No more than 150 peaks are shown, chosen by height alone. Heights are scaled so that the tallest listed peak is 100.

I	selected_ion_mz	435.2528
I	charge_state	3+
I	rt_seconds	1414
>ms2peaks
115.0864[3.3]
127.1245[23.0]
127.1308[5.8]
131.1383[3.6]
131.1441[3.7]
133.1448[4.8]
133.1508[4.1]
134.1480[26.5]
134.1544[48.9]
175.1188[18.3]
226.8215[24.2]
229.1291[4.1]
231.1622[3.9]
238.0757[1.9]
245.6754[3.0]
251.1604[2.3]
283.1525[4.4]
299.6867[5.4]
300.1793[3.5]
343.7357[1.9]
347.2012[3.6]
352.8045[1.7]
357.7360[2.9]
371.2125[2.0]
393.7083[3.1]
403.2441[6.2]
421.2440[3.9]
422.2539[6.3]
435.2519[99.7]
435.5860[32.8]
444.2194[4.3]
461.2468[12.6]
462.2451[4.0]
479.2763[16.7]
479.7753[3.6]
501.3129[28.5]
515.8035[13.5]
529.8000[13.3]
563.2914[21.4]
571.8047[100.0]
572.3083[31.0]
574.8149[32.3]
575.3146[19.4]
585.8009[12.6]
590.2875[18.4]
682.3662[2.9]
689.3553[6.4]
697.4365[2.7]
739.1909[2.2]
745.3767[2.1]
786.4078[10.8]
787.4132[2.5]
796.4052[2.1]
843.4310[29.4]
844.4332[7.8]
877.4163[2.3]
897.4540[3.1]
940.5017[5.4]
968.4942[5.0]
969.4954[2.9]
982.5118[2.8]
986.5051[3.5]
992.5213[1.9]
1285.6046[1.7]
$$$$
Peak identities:
y1 +R 175.1188
y3 +TA 347.2012
y4 +N 461.2468
y5 +E 590.2875
y6 +V 689.3553
y7 +P 786.4078
y7^2+ 393.7083
y8 +G 843.4310
b1^2+ +[TMTpro]-R 231.1622
b4^2+ +GPV 357.7360
b5^2+ +E 422.2539
b6^2+ +N 479.2763
b7^2+ +T 529.8000
y2-17 229.1291
y4-17 444.2194
b2-17 501.3129
b2-17^2+ 251.1604
b3-17^2+ 299.6867
b4-17 697.4365
p^3+ 435.2519
tag reporter 127.1245
tag reporter 127.1308
tag reporter 131.1383
tag reporter 131.1441
tag reporter 133.1448
tag reporter 133.1508
tag reporter 134.1480
tag reporter 134.1544
p^3+ M+1 435.5860
b6^2+ M+1 479.7753
y7 M+1 787.4132
y8 M+1 844.4332
Interpretation: [TMTpro]-RGPVENTAR
Confidence in the match: 99%
Other candidates: none found
Calculated mass: 1302.7329 Da | Precursor error: +2.8 ppm | Bonds covered: 8 of 8 | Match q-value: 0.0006 | Neutral mass: 1302.737 Da | Cleavage: one end was not made by the enzyme | Order not shown by the fragments: none

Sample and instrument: Protease used: trypsin. The instrument in this experiment was Orbitrap Fusion Lumos.